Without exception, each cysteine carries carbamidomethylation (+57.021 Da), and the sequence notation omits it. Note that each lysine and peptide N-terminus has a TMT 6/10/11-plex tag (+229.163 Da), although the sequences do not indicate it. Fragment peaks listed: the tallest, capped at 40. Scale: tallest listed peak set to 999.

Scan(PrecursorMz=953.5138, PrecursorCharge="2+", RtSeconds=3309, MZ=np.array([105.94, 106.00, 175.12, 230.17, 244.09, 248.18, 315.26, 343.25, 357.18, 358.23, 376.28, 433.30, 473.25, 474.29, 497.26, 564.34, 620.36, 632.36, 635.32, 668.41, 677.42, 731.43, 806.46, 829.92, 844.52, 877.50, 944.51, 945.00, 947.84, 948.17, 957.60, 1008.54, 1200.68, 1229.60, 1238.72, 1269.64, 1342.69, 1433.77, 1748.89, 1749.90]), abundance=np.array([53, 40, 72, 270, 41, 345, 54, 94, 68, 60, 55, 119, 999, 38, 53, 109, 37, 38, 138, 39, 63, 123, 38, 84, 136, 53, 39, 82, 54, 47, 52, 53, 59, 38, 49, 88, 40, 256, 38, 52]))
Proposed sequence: GADPNTLMAEIMGK
Match confidence: 99%
PTMs: only the fixed ones
Formula: C76[13C]8H142N18[15N]2O25S2
Calculated mass: 1905.0106 Da
Matched intensity: 55%
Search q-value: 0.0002
Identified fragments: cleaved tag 230.17 | b2 358.23 | y1 376.28 | y2 433.30 | b3 473.25 | y3 564.34 | y4 677.42 | y5 806.46 | y6 877.50 | prec-H2O^2 944.51 | prec-NH3^2 945.00 | y7 1008.54 | b10 1229.60 | b11 1342.69 | y11 1433.77

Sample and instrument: The material is from Oceanidesulfovibrio marinus. The protease used was trypsin. Spectra were recorded on Q Exactive Plus using HCD fragmentation.